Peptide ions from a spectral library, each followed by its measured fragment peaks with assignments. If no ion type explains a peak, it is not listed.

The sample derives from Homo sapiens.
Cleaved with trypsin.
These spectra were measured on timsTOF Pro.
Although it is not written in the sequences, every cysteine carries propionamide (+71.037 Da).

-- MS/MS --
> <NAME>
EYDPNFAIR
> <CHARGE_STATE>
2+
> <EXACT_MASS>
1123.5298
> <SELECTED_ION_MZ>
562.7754
# mass/charge | int | ion
359.209 | 18 | y6^2
359.242 | 12 | y3
430.208 | 9 | int PNFA
506.309 | 26 | y4
603.325 | 6 | y5-NH3
620.353 | 29 | y5
717.405 | 100 | y6
832.429 | 32 | y7
995.495 | 4 | y8
Certainty: confident

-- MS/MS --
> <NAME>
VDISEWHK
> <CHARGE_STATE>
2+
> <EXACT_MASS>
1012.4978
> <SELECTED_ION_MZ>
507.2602
# mass/charge | int | ion
284.171 | 24 | y2
415.220 | 5 | b4
452.245 | 5 | y3-H2O
453.189 | 9 | int EWH
470.255 | 64 | y3
498.245 | 5 | p-H2O^2
516.250 | 7 | int ISEW
540.223 | 26 | int SEWH
581.282 | 7 | y4-H2O
599.297 | 15 | y4
668.318 | 21 | y5-H2O
686.326 | 100 | y5
799.412 | 47 | y6
896.429 | 10 | y7-H2O
914.437 | 58 | y7
Certainty: confident

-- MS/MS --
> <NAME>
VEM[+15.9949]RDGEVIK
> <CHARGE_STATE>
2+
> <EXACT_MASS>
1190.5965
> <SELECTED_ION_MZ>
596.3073
# mass/charge | int | ion
260.197 | 7 | y2
466.714 | 8 | b8^2
532.268 | 8 | b4
545.329 | 17 | y5
564.308 | 100 | p-CH4SO^2
583.290 | 17 | b5-CH4SO
587.303 | 19 | p-H2O^2
647.285 | 17 | b5
660.353 | 14 | y6
704.310 | 10 | b6
769.348 | 33 | b7-CH4SO
833.344 | 25 | b7
868.419 | 18 | b8-CH4SO
899.502 | 9 | y8-CH4SO
932.421 | 24 | b8
1045.504 | 8 | b9
Certainty: confident

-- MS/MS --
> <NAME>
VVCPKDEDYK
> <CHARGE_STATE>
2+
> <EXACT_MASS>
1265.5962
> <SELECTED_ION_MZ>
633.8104
# mass/charge | int | ion
310.174 | 57 | y2
341.181 | 13 | int PKD
534.739 | 28 | y8^2
554.245 | 42 | y4
584.265 | 19 | y9^2
797.357 | 24 | y6
877.377 | 16 | y7-NH3
894.420 | 100 | y7
957.429 | 11 | b8
1051.439 | 13 | y8-NH3
1068.465 | 23 | y8
1167.524 | 14 | y9
Certainty: confident